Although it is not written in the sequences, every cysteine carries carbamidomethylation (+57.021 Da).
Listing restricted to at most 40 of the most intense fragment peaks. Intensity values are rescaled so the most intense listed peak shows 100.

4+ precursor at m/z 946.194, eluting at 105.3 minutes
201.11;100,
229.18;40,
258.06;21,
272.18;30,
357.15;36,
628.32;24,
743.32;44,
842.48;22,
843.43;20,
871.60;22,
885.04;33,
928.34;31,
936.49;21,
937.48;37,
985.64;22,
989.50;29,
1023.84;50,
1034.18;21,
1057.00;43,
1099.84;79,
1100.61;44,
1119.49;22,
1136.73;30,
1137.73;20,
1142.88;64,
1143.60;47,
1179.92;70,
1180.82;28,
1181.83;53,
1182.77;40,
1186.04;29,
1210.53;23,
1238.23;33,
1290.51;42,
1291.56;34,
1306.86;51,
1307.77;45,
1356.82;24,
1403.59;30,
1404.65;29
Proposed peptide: DLQEEVDELVHLYGLEDDHELGDEFVDENIPR
How sure: 0.90
Modifications: none; Calculated mass: 3780.7279 Da; Share of listed intensity explained: 61%; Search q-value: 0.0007; Species: Homo sapiens; Neutral mass: 3780.747 Da; Order not fixed by the main ion series: D1-L2, E4-V6, D7-V10, Y13-D18, H19-E20, G22-E24, E28-I30, P31-R32
Peaks accounted for: a2 = 201.11, b2 = 229.18, y2 = 272.18, b3 = 357.15, y5 = 628.32, y6 = 743.32, y7 = 842.48, y22+++ = 871.60, y24-H2O+++ or y24-NH3+++ = 936.49, y8 = 989.50, y26+++ = 1023.84, b18++ = 1057.00, y19++ or y28+++ = 1099.84, y29-H2O+++ = 1136.73, y29+++ = 1142.88, y20++ = 1181.83, y21++ = 1238.23, y11 = 1290.51, y11 isotope = 1291.56, y22++ = 1306.86, y12 = 1403.59, y12 isotope = 1404.65

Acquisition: Sample source (organism): Homo sapiens. The digesting enzyme was trypsin. Mass spectrometer: Orbitrap Fusion Lumos. Fragmentation method: HCD. MS2 resolution: low (0.5 m/z tolerance).